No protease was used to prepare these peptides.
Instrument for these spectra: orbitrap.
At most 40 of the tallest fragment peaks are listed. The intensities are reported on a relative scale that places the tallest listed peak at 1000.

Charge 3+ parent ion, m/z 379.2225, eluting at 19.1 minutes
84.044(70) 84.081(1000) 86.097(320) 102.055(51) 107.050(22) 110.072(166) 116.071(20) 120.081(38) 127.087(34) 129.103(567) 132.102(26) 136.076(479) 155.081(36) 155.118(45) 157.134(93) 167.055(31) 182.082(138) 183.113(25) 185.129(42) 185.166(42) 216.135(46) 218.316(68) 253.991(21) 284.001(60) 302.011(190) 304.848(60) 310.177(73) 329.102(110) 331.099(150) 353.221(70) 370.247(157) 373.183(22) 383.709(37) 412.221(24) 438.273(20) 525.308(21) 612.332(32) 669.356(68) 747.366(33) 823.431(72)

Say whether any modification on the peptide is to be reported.
None.

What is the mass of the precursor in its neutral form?
Take the m/z, subtract 1.00728, multiply what remains by 3, and you get 1134.646 Da.

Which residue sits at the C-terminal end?
Residue: tyrosine (Y).

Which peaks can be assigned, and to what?
182.082 is y1 +Y, 310.177 is y2 +K, 438.273 is y3 +K, 525.308 is y4 +S, 612.332 is y5 +S, 669.356 is y6 +G, 383.709 is y7++ +P, 823.431 is y8 +G, 412.221 is y8++, 370.247 is b4, 183.113 is b2-NH3, 353.221 is b4-NH3, 84.081 is imm K-NH3, 86.097 is imm L/I, 136.076 is imm Y

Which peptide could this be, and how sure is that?
KALGPGSSKKY, probability 99%

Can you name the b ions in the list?
b4.

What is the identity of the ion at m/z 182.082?
Identity of m/z 182.082: y1 - the last residue (Y), charge 1+.

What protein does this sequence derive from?
Synergin gamma (SYNRG, Q9UMZ2), residues 228 to 238.

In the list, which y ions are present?
y1, y2, y3, y4, y5, y6, y7 and y8.